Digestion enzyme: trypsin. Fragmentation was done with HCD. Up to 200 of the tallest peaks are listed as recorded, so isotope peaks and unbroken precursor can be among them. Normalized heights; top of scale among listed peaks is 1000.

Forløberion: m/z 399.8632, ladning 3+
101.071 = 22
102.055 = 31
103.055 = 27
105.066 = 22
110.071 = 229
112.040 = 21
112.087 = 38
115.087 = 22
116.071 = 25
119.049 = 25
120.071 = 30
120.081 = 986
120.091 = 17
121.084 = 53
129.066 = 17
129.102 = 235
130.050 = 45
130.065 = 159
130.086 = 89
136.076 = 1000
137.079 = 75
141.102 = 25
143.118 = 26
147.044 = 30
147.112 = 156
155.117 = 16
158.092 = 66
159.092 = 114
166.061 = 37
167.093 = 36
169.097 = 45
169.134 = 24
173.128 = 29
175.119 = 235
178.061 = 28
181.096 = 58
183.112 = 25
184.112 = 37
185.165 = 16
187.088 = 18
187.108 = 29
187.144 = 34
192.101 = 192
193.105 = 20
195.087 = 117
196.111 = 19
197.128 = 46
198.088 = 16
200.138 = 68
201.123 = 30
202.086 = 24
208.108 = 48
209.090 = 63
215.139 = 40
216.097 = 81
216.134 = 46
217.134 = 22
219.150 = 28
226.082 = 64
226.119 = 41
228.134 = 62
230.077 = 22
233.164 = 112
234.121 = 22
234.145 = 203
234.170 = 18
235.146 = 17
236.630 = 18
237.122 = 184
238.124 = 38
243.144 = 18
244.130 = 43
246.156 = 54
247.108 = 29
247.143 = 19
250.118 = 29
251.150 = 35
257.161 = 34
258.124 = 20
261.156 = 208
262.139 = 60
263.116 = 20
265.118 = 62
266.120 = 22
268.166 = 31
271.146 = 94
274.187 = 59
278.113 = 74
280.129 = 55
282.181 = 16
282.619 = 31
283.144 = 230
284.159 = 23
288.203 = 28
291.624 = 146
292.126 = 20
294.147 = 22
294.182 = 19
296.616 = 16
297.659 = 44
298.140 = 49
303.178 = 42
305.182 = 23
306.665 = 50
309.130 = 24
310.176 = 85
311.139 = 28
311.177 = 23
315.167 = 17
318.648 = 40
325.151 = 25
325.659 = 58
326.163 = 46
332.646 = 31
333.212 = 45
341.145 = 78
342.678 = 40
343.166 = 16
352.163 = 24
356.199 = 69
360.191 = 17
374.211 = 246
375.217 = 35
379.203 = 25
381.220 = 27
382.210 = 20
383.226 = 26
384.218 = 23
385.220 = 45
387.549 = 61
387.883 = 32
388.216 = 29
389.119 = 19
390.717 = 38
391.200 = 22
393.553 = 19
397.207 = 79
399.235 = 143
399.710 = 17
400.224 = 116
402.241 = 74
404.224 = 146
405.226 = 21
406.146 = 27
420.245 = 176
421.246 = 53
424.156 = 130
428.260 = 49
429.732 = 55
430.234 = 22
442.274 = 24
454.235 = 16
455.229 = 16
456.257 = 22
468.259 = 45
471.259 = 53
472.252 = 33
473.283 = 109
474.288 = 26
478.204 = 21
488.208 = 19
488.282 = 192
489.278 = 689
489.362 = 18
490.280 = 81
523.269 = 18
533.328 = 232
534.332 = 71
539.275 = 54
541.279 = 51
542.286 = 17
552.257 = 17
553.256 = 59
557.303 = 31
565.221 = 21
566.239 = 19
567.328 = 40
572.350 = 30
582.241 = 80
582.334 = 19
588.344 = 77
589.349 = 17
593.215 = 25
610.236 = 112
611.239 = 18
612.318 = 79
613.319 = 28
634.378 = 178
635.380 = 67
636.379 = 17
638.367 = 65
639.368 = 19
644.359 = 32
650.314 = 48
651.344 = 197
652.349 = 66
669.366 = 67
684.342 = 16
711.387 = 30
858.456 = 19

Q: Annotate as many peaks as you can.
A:
175.119 y1
274.187 y2
402.241 y3
489.278 y4
588.344 y5
195.087 b2
309.130 b3
424.156 b4
610.236 b5
158.092 y1-NH3
257.161 y2-NH3
385.220 y3-NH3
472.252 y4-NH3
236.630 y4-NH3 2+
379.203 y6-NH3 2+
406.146 b4-H2O
593.215 b5-NH3
296.616 b5-H2O 2+
167.093 a2
582.241 a5
101.071 imm Q
110.071 imm H
112.087 imm R-NH3
159.092 imm W
490.280 y4 M+1
589.349 y5 M+1
611.239 b5 M+1

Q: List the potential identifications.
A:
1) GHNDWVSQVR - 99%

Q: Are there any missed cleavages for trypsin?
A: None present.